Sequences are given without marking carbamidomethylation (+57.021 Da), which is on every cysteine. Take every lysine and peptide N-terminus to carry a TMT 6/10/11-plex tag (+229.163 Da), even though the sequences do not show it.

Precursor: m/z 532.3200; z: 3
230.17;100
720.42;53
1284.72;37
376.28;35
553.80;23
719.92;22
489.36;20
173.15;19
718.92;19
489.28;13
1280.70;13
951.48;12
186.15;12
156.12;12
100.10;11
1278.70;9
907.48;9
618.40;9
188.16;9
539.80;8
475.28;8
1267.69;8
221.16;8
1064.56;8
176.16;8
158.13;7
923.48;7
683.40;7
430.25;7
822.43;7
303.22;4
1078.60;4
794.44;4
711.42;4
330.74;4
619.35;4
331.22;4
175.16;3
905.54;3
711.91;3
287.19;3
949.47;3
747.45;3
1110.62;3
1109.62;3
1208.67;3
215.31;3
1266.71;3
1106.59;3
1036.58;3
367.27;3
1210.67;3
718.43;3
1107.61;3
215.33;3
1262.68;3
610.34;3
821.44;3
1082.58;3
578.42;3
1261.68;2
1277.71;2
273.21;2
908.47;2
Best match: TKCEEIK
Estimated probability: 0.99
Not ruled out: nothing close
Modified residues: only the fixed ones; Elemental formula: C61[13C]12H126N13[15N]3O20S; Theoretical neutral mass: 1593.9369 Da; Intensity explained: 37%; Bonds covered: 6 of 6; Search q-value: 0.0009; Stretches of unproven order: none
Identified fragments: 230.17 -> whole tag, 303.22 -> a1, 331.22 -> b1, 376.28 -> y1, 489.28 -> b4(2+), 489.36 -> y2, 553.80 -> b5(2+), 610.34 -> b6(2+), 618.40 -> y3, 747.45 -> y4, 907.48 -> y5, 1078.60 -> a5, 1106.59 -> b5

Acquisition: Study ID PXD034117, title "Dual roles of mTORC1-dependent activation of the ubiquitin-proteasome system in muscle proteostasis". Sample source (organism): Mus musculus. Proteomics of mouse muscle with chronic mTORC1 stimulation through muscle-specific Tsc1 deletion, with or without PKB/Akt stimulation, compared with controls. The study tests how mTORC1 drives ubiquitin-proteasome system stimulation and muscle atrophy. Sample conditions: material: skeletal muscle. Proteins were cut into peptides with trypsin. Data acquired on Q Exactive HF.